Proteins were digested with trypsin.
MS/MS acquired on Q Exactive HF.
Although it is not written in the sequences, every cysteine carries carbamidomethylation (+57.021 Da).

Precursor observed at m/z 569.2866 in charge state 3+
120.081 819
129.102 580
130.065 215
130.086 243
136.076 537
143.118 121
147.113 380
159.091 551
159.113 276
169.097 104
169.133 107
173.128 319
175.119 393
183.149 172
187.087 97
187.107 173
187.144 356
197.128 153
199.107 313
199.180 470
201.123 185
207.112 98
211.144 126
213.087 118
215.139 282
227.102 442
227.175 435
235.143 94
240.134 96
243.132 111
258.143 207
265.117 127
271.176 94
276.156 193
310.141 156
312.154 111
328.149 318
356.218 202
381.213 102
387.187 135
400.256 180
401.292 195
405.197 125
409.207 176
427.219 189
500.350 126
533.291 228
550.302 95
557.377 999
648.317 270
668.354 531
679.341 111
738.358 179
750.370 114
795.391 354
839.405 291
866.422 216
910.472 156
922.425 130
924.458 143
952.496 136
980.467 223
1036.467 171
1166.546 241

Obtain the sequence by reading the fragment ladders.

A precursor at m/z 569.2866 with charge 3+ means a neutral mass of 1704.838 Da.

Reading the y ions from the C-terminus, with water plus a proton (19.018) as the start:
y1 147.113: +128.095 = K
y2 276.156: +129.043 = E
y3 405.197: +129.041 = E
y4 533.291: +128.094 = K
y5 648.317: +115.026 = D
y6 795.391: +147.074 = F
y7 866.422: +71.031 = A
y8 980.467: +114.045 = N
y9 1166.546: +186.079 = W
The last y ion falls 539.30 short of MH+, which corresponds to unidentified residues

From these steps alone: [539.30]WNAFDKEEK.

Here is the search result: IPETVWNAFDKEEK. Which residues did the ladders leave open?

The gap of 539.30 is IPETV, calculated 539.296.
The peptide's calculated mass is 1704.836 Da.

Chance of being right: 99%
Peaks accounted for: 120.081 [imm F], 129.102 [y(1)-H2O], 130.086 [y(1)-NH3], 147.113 [y(1)], 159.091 [imm W], 183.149 [a(2)], 211.144 [b(2)], 258.143 [y(2)-H2O], 276.156 [y(2)], 310.141 [int. PET-H2O], 328.149 [int. PET], 387.187 [y(3)-H2O], 405.197 [y(3)], 427.219 [int. PETV], 533.291 [y(4)], 648.317 [y(5)], 795.391 [y(6)], 866.422 [y(7)], 980.467 [y(8)], 1166.546 [y(9)]